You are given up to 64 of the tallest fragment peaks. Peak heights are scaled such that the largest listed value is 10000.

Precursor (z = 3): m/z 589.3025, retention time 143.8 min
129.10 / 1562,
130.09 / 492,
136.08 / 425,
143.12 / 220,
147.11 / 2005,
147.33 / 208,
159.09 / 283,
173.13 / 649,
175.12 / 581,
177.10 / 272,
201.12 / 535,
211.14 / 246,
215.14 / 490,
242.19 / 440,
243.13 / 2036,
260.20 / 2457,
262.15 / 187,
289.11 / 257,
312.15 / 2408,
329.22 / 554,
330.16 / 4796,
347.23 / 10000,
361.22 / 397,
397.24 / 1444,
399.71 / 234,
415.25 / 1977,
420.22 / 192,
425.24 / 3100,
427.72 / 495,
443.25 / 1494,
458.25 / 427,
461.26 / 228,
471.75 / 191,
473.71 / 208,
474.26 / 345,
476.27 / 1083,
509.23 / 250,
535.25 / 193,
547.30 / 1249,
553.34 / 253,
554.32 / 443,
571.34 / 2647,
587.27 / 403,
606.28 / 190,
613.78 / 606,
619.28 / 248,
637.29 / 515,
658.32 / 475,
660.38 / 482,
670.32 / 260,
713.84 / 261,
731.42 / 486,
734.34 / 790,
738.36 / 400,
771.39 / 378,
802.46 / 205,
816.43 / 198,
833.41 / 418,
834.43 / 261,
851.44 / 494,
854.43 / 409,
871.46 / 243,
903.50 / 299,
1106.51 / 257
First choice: EIHEQPETAALWVSR
Probability: 0.99
PTMs: none | Error: +3.5 ppm | Backbone bonds with an ion: 11 of 14 | Observed mass: 1764.886 Da
Peak assignments: b2 = 243.13, y8-H2O²⁺ = 443.25, y4 = 547.30, b6 = 734.34, y1 = 175.12, b5 = 637.29, a2 = 215.14, y6 = 731.42, y5 = 660.38, y3 = 361.22, y8 = 903.50, imm W = 159.09, b10 = 1106.51, b4 = 509.23, b5-H2O = 619.28, b8-H2O²⁺ = 473.71, y2 = 262.15

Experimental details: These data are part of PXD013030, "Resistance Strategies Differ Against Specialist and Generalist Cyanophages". The enzyme used for digestion was trypsin. Which instrument and fragmentation? Q Exactive and HCD.